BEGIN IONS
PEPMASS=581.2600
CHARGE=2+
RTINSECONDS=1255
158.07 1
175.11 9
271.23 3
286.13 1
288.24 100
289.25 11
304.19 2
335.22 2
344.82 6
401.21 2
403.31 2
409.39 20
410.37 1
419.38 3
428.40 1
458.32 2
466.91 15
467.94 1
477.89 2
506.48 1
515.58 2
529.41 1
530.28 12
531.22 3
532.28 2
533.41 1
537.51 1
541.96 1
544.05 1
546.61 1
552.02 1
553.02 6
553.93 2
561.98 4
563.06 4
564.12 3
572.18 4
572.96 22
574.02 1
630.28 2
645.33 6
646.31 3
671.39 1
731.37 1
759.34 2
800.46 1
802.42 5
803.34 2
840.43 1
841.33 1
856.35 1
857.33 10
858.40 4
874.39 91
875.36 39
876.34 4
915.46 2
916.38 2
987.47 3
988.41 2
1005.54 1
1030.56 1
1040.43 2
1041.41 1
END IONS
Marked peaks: 175.11 [y1+ +R], 288.24 [y2+ +I], 344.82 [y5++ +RED], 409.39 [y6++ +E], 466.91 [y7++ +D], 874.39 [b7+], 987.47 [b8+ +I], 271.23 [y2-NH3+], 915.46 [y7-NH3+], 857.33 [b7-NH3+], 858.40 [b7-NH3+ M+1], 875.36 [b7+ M+1], 916.38 [y7-NH3+ M+1], 988.41 [b8+ M+1]
Best candidate: NDDEREDIR (confident)
Modified residues: none
Elemental formula: C44H72N16O21
Theoretical neutral mass: 1160.5058 Da
Precursor mass error: -0.3 ppm
Intensity explained: 68%
Cleavages seen: 5 of 8
Precursor neutral mass: 1160.505 Da
Order taken from the database: N1-D2, R5-D7

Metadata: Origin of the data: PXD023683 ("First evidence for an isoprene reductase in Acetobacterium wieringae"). Experimental condition: organism: enrichment culture (Acetobacterium wieringae and Comamonas sp.); material: cells; medium: H2/bicarbonate minimal medium; treatment: no isoprene; time: 10 days. The peptides result from digestion with trypsin. Fragment spectra were generated by HCD and measured on Orbitrap Fusion Lumos. The fragment scans are low resolution (about ±0.5 m/z).